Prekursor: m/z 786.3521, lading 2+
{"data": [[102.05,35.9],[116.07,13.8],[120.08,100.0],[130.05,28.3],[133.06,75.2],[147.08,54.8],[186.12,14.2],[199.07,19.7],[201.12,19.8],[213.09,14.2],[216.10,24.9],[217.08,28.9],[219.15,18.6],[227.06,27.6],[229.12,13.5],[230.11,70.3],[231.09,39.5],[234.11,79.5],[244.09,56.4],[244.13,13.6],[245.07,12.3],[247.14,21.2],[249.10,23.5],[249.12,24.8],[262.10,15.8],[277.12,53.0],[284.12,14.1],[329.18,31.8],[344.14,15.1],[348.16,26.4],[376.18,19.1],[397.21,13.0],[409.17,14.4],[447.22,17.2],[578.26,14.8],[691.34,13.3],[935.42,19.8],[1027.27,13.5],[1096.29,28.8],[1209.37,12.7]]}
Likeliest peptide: VFEAMLEDVEFEN 99%
Modifications: none; Molecular formula: C70H102N14O25S; Monoisotopic mass: 1570.6861 Da; Mass error: +2.2 ppm; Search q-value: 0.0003; Source protein: DUF1292 domain-containing protein (GXM18_20590, A0ABX6JC28); Location: 76-88; Protein's organism: Blautia producta; Neutral mass: 1570.690 Da; Stretches of unproven order: V1-F2, E7-D8, V9-E10
Fragment matches:
ion	m/z
imm. E	102.05
imm. F	120.08
y1	133.06
a2	219.15
y2-H2O	244.09
y2-NH3	245.07
b2	247.14
y2	262.10
int EDV	344.14
b3	376.18
y3	409.17
b4	447.22
b5	578.26
b6	691.34
b8	935.42

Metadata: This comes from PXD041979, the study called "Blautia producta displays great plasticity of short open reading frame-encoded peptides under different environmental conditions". Sampled organism(s): Blautia producta ATCC 27340 = DSM 2950. Proteins were cut into peptides with trypsin. For these spectra the fragmentation method was HCD.